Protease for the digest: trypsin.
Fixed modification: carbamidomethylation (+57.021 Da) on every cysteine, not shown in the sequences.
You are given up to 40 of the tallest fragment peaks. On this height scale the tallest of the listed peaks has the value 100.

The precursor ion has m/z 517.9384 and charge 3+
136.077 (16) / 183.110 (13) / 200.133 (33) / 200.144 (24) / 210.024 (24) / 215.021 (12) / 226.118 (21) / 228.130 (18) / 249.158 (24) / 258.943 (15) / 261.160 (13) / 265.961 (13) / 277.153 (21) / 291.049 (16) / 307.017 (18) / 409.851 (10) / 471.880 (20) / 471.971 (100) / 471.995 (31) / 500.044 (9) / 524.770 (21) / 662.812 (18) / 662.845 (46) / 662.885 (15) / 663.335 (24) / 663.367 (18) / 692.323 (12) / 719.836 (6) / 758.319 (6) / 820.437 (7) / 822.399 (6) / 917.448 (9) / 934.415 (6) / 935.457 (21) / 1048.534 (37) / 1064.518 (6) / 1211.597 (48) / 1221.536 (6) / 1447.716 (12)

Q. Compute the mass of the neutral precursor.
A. Evaluating 3 × (m/z − 1.00728) gives 1550.793 Da.

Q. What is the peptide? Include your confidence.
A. NIIYLDKTNSENK (99%)

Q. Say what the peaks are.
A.
261.160  y2
692.323  y6
935.457  y8
1048.534  y9
524.770  y9^2
1211.597  y10
662.845  y11^2
917.448  y8-H2O
200.144  a2
136.077  Imm-Y

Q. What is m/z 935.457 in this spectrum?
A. m/z 935.457 corresponds to y8, i.e. the last 8 residues (DKTNSENK), charge 1+.

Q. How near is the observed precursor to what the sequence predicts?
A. Referenced to the computed m/z of 517.9386, the error is -0.4 ppm.

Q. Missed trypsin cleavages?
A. 1 missed: after K7.